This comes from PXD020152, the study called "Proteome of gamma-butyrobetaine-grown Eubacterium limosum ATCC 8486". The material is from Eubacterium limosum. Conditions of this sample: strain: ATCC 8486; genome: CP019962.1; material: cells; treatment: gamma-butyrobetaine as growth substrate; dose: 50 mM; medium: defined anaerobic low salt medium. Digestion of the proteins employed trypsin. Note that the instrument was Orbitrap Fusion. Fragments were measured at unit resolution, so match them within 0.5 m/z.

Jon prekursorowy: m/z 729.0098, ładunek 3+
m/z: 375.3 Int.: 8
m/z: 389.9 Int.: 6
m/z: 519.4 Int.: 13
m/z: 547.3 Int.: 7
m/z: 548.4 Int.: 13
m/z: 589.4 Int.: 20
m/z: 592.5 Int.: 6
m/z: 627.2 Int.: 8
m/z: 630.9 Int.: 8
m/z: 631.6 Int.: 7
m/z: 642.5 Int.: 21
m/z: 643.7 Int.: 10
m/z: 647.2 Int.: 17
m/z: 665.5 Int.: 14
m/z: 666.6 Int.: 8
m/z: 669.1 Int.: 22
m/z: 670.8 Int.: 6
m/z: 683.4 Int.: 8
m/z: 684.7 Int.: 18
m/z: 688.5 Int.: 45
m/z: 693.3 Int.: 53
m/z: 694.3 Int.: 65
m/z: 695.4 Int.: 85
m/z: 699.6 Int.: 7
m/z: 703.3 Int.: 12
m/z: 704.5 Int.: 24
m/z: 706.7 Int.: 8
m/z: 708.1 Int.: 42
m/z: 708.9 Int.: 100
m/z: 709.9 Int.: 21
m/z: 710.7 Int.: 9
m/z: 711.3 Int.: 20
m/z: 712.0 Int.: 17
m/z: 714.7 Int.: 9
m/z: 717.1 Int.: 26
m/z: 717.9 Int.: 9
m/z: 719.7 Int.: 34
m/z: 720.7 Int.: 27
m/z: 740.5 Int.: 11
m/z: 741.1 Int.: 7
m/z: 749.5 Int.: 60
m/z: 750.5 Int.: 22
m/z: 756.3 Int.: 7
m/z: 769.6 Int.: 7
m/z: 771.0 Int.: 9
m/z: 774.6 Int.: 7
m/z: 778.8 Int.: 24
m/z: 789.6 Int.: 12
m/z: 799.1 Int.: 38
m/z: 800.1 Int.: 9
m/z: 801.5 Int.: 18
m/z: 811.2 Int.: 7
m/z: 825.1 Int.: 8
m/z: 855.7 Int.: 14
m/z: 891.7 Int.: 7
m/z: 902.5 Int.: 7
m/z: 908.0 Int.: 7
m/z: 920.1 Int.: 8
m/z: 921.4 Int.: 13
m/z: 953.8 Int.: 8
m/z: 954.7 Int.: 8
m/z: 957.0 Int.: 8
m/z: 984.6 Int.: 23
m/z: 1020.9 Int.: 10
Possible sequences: {"AFGAEIVLTDGDM[Oxidation]AMQGSIDK": 0.98}
Mods: oxidation on M13
Formula: C92H149N23O34S2
Theoretical neutral mass: 2184.0079 Da
Matched intensity: 33%
Bonds covered: 10 of 20
Measured neutral mass: 2184.008 Da
Order not fixed by the main ion series: A1-A4, D10-M13, M15-Q16, G17-S18, I19-K21
Fragment assignments: y3 (375.3), y7 2+ (389.9), y5 (519.4), b6 (589.4), y12 2+ (642.5), b13 2+ (669.1), b7 (688.5), b14-H2O 2+ (695.4), b14 2+ (704.5), y14 2+ (749.5), y15 2+ (799.1), b8 (801.5), b16-H2O 2+ (825.1), y16 2+ (855.7), b9 (902.5), y17 2+ (920.1)